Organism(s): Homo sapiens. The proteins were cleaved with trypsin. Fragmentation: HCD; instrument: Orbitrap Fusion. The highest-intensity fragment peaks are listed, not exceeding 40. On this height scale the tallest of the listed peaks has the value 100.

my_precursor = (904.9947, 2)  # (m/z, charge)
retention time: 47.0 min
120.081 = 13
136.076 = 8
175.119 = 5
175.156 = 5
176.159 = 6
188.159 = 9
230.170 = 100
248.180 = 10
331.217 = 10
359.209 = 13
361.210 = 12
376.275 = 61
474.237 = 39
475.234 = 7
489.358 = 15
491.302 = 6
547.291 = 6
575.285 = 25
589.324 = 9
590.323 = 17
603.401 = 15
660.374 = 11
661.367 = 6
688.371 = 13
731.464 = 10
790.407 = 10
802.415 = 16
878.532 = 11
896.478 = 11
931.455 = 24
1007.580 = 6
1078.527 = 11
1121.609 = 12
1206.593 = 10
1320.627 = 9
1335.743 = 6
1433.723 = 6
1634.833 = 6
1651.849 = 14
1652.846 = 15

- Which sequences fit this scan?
  (tmt)-EDTINEFQNLK(tmt) (confidence 99%)

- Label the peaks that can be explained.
  120.08 [imm. F], 230.17 [intact tag], 331.22 [a_1+], 359.21 [b_1+], 376.28 [y_1+], 474.24 [b_2+], 489.36 [y_2+], 547.29 [a_3+], 575.29 [b_3+], 603.40 [y_3+], 660.37 [a_4+], 688.37 [b_4+], 731.46 [y_4+], 802.42 [b_5+], 878.53 [y_5+], 896.48 [precursor-NH3++], 931.46 [b_6+], 1007.58 [y_6+], 1078.53 [b_7+], 1121.61 [y_7+], 1206.59 [b_8+], 1320.63 [b_9+], 1335.74 [y_9+], 1433.72 [b_10+]

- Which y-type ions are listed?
  y1, y2, y3, y4, y5, y6, y7 and y9.

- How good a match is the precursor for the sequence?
  The computed m/z is 904.9934; the error is therefore +1.5 ppm.

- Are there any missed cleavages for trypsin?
  There are none.